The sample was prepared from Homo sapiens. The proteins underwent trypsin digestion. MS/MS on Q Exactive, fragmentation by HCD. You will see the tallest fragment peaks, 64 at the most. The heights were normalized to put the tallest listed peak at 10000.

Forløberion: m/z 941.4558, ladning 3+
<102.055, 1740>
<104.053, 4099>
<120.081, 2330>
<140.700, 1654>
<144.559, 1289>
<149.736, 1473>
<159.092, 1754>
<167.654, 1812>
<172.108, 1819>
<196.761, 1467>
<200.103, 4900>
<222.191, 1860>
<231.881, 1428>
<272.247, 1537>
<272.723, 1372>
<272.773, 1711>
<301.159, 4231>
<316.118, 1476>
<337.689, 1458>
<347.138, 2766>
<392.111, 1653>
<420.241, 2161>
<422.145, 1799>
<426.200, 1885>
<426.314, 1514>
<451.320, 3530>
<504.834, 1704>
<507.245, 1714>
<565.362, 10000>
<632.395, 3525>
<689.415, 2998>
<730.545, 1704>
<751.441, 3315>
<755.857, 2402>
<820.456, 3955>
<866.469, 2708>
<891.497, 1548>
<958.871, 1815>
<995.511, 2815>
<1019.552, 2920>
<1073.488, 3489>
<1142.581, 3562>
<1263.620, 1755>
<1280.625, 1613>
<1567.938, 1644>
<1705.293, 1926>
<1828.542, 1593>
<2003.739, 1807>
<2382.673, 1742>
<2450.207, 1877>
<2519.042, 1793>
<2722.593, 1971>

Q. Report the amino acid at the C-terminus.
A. Lysine, written K.

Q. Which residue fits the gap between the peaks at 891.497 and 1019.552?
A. The gap amounts to 128.055; the matching residue is glutamine (Q) at residue mass 128.059.

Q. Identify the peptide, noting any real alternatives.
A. [TMTpro]-DVLGMAQDEM[Oxidation]AQAFEDWNK[TMTpro] (prob. 99%)

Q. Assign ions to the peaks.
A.
451.320: y1
565.362: y2
751.441: y3
866.469: y4
995.511: y5
1142.581: y6
420.241: b1
632.395: b3
689.415: b4
820.456: b5
891.497: b6
1019.552: b7
1263.620: b9
172.108: internal-AQ-CO
200.103: internal-AQ
347.138: internal-M[Oxidation]AQ
392.111: internal-DEM[Oxidation]
102.055: imm(E)
104.053: imm(M)
120.081: imm(F)
159.092: imm(W)

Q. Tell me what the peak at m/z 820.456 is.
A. m/z 820.456 represents b5, namely the first 5 residues (DVLGM), charge 1+.

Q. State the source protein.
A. 6-phosphogluconate dehydrogenase, decarboxylating (PGD, P52209), residues 207 to 225.

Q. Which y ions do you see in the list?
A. y1, y2, y3, y4, y5 and y6.